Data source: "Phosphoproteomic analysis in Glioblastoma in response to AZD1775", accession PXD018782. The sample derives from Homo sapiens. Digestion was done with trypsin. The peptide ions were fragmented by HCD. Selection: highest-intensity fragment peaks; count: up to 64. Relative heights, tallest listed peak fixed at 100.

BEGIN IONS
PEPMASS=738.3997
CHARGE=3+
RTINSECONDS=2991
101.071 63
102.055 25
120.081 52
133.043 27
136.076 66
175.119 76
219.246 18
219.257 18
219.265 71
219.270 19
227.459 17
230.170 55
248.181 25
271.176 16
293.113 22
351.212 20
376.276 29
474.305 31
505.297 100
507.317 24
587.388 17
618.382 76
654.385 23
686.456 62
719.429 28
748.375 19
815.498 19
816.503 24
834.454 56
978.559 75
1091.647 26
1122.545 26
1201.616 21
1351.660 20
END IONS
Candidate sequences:
  [TMT6plex]-FQLTDC[Carbamidomethyl]QIYEVLSVIR (almost certain)
Mods: a TMT 6/10/11-plex tag on the N-terminus and carbamidomethylation on C6 | Calculated monoisotopic mass: 2212.1765 Da | Bonds covered: 11 of 15 | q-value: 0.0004 | From protein: Dihydropyrimidinase-related protein 2 (DPYSL2, Q16555)
Interpreted peaks: 101.07 is imm. Q | 102.06 is imm. E | 120.08 is imm. F | 133.04 is imm. C(cam) | 136.08 is imm. Y | 175.12 is y1 | 230.17 is whole tag | 271.18 is y2-17 | 293.11 is internal-YE | 474.31 is y4 | 505.30 is b2 | 587.39 is y5 | 618.38 is b3 | 686.46 is y6 | 719.43 is b4 | 815.50 is y7 | 834.45 is b5 | 978.56 is y8 | 1091.65 is y9 | 1122.55 is b7